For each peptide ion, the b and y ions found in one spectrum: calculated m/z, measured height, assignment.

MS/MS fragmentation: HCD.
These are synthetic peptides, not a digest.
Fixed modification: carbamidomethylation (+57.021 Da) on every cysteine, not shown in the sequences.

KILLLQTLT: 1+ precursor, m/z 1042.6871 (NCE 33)
120.07 / 2 [y1]; 233.15 / 2 [y2]; 242.19 / 10 [b2]; 334.20 / 2 [y3]; 355.27 / 29 [b3]; 462.26 / 8 [y4]; 468.35 / 69 [b4]; 575.34 / 3 [y5]
581.44 / 100 [b5]; 688.42 / 2 [y6]; 709.50 / 55 [b6]; 810.54 / 57 [b7]; 923.63 / 64 [b8]

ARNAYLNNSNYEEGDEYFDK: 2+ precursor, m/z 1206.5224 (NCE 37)
147.11 / 51 [y1]; 262.14 / 100 [y2]; 342.19 / 15 [b3]; 409.21 / 71 [y3]; 413.23 / 19 [b4]; 572.27 / 41 [y4]; 576.29 / 37 [b5]; 689.37 / 29 [b6]
701.31 / 19 [y5]; 803.42 / 19 [b7]; 873.36 / 12 [y7]; 917.46 / 26 [b8]; 1002.41 / 10 [y8]; 1002.42 / 10 [b17^2+]; 1004.49 / 18 [b9]; 1118.53 / 29 [b10]
1281.60 / 13 [b11]; 1410.64 / 28 [b12]; 1539.68 / 11 [b13]; 1711.73 / 27 [b15]

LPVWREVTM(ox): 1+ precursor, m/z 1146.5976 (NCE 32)
211.14 / 29 [b2]; 310.21 / 21 [b3]; 496.29 / 32 [b4]; 651.31 / 45 [y5]; 652.39 / 91 [b5]; 880.50 / 42 [b7]; 981.55 / 100 [b8]

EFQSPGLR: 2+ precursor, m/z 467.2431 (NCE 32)
175.12 / 12 [y1]; 221.64 / 17 [y4^2+]; 265.16 / 1 [y5^2+]; 277.12 / 5 [b2]; 288.20 / 3 [y2]; 329.19 / 1 [y6^2+]; 345.22 / 12 [y3]; 402.72 / 1 [y7^2+]
405.18 / 2 [b3]; 442.28 / 100 [y4]; 492.21 / 1 [b4]; 529.31 / 95 [y5]; 657.37 / 52 [y6]; 804.44 / 2 [y7]

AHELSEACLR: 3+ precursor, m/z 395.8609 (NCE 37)
175.12 / 81 [y1]; 209.10 / 100 [b2]; 288.20 / 54 [y2]; 338.15 / 89 [b3]; 448.23 / 50 [y3]; 451.23 / 14 [b4]; 519.27 / 25 [y4]; 538.26 / 6 [b5]
648.31 / 8 [y5]

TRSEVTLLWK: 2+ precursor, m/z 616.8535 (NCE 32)
147.11 / 39 [y1]; 258.16 / 3 [b2]; 333.19 / 72 [y2]; 337.68 / 3 [b6^2+]; 345.19 / 1 [b3]; 394.22 / 5 [b7^2+]; 446.28 / 12 [y3]; 450.76 / 2 [b8^2+]
474.23 / 5 [b4]; 543.80 / 6 [b9^2+]; 559.36 / 2 [y4]; 566.33 / 1 [y9^2+]; 573.30 / 4 [b5]; 660.41 / 3 [y5]; 674.35 / 16 [b6]; 787.43 / 54 [b7]
888.52 / 1 [y7]; 900.51 / 100 [b8]; 975.55 / 4 [y8]; 1086.59 / 23 [b9]

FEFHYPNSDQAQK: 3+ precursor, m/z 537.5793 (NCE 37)
147.11 / 49 [y1]; 275.17 / 32 [y2]; 277.12 / 54 [b2]; 281.13 / 10 [b4^2+]; 346.21 / 54 [y3]; 362.66 / 6 [b5^2+]; 411.18 / 1 [b6^2+]; 424.19 / 5 [b3]
444.21 / 18 [y8^2+]; 468.21 / 3 [b7^2+]; 474.27 / 48 [y4]; 511.72 / 2 [b8^2+]; 525.75 / 3 [y9^2+]; 561.25 / 56 [b4]; 569.24 / 7 [b9^2+]; 589.29 / 29 [y5]
594.28 / 11 [y10^2+]; 633.26 / 2 [b10^2+]; 667.81 / 3 [y11^2+]; 676.33 / 48 [y6]; 724.31 / 43 [b5]; 732.33 / 2 [y12^2+]; 790.37 / 29 [y7]; 821.36 / 2 [b6]
887.42 / 100 [y8]; 935.40 / 4 [b7]; 1022.44 / 1 [b8]; 1050.49 / 32 [y9]; 1137.46 / 3 [b9]; 1187.54 / 1 [y10]; 1265.52 / 1 [b10]

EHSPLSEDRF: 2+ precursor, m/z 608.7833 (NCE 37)
166.09 / 1 [y1]; 267.11 / 97 [b2]; 322.19 / 24 [y2]; 354.14 / 23 [b3]; 432.22 / 3 [y7^2+]; 437.21 / 15 [y3]; 475.73 / 1 [y8^2+]; 526.24 / 1 [b9^2+]
544.26 / 3 [y9^2+]; 564.28 / 1 [b5]; 566.26 / 4 [y4]; 653.29 / 19 [y5]; 766.37 / 12 [y6]; 863.43 / 100 [y7]; 950.46 / 66 [y8]

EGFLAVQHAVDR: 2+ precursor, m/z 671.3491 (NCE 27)
175.12 / 27 [y1]; 187.07 / 14 [b2]; 290.15 / 13 [y2]; 334.14 / 65 [b3]; 363.19 / 2 [y6^2+]; 389.21 / 20 [y3]; 412.72 / 10 [y7^2+]; 447.22 / 15 [b4]
448.24 / 33 [y8^2+]; 460.25 / 29 [y4]; 504.78 / 52 [y9^2+]; 518.26 / 31 [b5]; 578.32 / 32 [y10^2+]; 597.31 / 64 [y5]; 606.83 / 29 [y11^2+]; 617.33 / 14 [b6]
725.37 / 96 [y6]; 745.39 / 8 [b7]; 824.44 / 92 [y7]; 882.45 / 10 [b8]; 895.47 / 100 [y8]; 953.48 / 8 [b9]; 1008.56 / 27 [y9]; 1052.55 / 6 [b10]
1155.63 / 2 [y10]; 1167.58 / 11 [b11]

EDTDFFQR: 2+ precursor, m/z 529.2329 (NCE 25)
175.12 / 28 [y1]; 245.08 / 17 [b2]; 299.16 / 3 [y4^2+]; 303.18 / 45 [y2]; 346.12 / 2 [b3]; 356.67 / 1 [y5^2+]; 407.20 / 9 [y6^2+]; 450.25 / 100 [y3]
461.15 / 3 [b4]; 464.71 / 1 [y7^2+]; 597.31 / 70 [y4]; 608.22 / 2 [b5]; 712.34 / 42 [y5]; 755.29 / 1 [b6]; 813.39 / 39 [y6]; 883.35 / 1 [b7]
928.42 / 7 [y7]

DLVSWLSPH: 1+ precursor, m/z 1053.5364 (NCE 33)
156.08 / 68 [y1]; 229.12 / 16 [b2]; 253.13 / 100 [y2]; 328.19 / 15 [b3]; 340.16 / 29 [y3]; 415.22 / 17 [b4]; 453.25 / 11 [y4]; 601.30 / 6 [b5]
639.32 / 5 [y5]; 714.38 / 5 [b6]; 726.36 / 9 [y6]; 801.41 / 3 [b7]; 825.43 / 1 [y7]; 938.51 / 1 [y8]